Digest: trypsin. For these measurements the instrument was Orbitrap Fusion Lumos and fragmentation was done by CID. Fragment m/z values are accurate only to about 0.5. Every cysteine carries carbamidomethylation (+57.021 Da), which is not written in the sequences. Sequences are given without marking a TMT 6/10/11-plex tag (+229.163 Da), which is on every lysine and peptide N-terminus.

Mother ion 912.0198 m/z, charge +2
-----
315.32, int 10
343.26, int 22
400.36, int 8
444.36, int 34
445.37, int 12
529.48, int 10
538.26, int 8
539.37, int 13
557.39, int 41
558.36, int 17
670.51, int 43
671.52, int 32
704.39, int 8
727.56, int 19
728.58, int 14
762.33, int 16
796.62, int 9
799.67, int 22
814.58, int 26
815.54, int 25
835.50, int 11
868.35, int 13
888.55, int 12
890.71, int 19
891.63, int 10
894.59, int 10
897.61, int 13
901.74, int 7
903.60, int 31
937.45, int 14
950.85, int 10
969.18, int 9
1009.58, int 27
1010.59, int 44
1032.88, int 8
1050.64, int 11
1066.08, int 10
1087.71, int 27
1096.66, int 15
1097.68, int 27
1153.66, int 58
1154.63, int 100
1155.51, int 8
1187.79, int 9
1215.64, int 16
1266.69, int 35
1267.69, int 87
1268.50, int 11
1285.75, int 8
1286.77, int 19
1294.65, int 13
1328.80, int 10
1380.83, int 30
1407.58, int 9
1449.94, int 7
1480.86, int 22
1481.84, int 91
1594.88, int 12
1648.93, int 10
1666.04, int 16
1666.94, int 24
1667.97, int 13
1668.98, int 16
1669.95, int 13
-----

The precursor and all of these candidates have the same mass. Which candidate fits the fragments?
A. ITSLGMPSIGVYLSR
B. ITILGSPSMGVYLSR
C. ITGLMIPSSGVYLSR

Pick B, ITILGSPSMGVYLSR. Number of matched b and y ions: 7 for A, 14 for B and 8 for C.

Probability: 99%
Matched peaks: 538.26 = y4, 1009.58 = y9, 1096.66 = y10, 1153.66 = y11, 1266.69 = y12, 1480.86 = y14, 343.26 = b1, 444.36 = b2, 557.39 = b3, 670.51 = b4, 727.56 = b5, 814.58 = b6, 1285.75 = b11, 1648.93 = b14, 539.37 = b3-18, 796.62 = b6-18, 1267.69 = b11-18, 315.32 = a1, 529.48 = a3, 894.59 = y8-18 or b7-17, 445.37 = b2 isotope, 558.36 = b3 isotope, 1268.50 = b11-18 isotope